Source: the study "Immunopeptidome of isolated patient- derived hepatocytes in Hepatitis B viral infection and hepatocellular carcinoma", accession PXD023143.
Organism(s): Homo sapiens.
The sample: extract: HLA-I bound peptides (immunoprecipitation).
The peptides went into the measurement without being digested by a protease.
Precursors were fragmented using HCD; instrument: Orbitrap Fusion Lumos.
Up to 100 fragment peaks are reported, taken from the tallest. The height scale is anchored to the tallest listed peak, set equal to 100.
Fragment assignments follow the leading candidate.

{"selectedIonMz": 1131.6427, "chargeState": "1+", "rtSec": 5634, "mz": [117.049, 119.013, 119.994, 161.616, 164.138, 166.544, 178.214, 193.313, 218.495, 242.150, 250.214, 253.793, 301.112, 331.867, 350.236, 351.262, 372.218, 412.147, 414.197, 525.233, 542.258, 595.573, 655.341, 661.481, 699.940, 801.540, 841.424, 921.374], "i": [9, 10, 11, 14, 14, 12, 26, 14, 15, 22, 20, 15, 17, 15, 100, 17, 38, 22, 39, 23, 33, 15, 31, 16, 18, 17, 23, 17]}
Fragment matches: 242.150 (b2 +IQ), 542.258 (b5 +NAD), 655.341 (b6 +L), 525.233 (b5-NH3)
Peptide candidates: {"IQNADLIVVF": "90%"}
Formula: C53H86N12O15; Calculated mass: 1130.6336 Da; Cleavages seen: 3 of 9; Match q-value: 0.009; Order taken from the database: I1-Q2, N3-D5, I7-F10